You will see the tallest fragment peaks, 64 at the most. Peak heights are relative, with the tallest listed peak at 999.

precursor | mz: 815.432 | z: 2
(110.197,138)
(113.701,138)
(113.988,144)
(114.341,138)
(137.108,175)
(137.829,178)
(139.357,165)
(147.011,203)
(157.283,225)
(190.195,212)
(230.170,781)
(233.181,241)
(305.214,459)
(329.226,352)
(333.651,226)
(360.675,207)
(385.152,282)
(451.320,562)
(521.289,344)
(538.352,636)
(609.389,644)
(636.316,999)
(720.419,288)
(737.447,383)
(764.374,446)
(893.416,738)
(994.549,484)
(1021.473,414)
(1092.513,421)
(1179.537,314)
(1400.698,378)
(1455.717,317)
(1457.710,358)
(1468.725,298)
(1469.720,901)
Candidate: (+304.21)-SEDQEQASK(+304.21)
Confidence: secure, 99%
Mods: a TMTpro tag on the N-terminus and a TMTpro tag on K9; Monoisotopic mass: 1628.8503 Da; Share of listed intensity explained: 54%; Species: Mus musculus; Precursor neutral mass: 1628.849 Da
Fragment annotation:
(110.197,138) <unknown>
(113.701,138) <unknown>
(113.988,144) <unknown>
(114.341,138) <unknown>
(137.108,175) <unknown>
(137.829,178) <unknown>
(139.357,165) <unknown>
(147.011,203) <unknown>
(157.283,225) <unknown>
(190.195,212) <unknown>
(230.170,781) <unknown>
(233.181,241) <unknown>
(305.214,459) <cleaved tag>
(329.226,352) <unknown>
(333.651,226) <unknown>
(360.675,207) <unknown>
(385.152,282) <unknown>
(451.320,562) <y(1)>
(521.289,344) <b(2)>
(538.352,636) <y(2)>
(609.389,644) <y(3)>
(636.316,999) <b(3)>
(720.419,288) <y(4)-NH3>
(737.447,383) <y(4)>
(764.374,446) <b(4)>
(893.416,738) <b(5)>
(994.549,484) <y(6)>
(1021.473,414) <b(6)>
(1092.513,421) <b(7)>
(1179.537,314) <b(8)>
(1400.698,378) <unknown>
(1455.717,317) <unknown>
(1457.710,358) <unknown>
(1468.725,298) <unknown>
(1469.720,901) <unknown>

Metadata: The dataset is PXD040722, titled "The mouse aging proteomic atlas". Taxonomy: Mus musculus. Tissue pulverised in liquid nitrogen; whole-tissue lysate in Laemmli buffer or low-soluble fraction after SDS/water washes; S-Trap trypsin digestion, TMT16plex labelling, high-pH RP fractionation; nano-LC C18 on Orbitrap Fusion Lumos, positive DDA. Sample conditions: strain: C57BL/6J; genotype: wild type; mixed in run: ages 6, 15, 24 and 30 months. The enzyme used for digestion was trypsin. Instrument for these spectra: Orbitrap Fusion Lumos.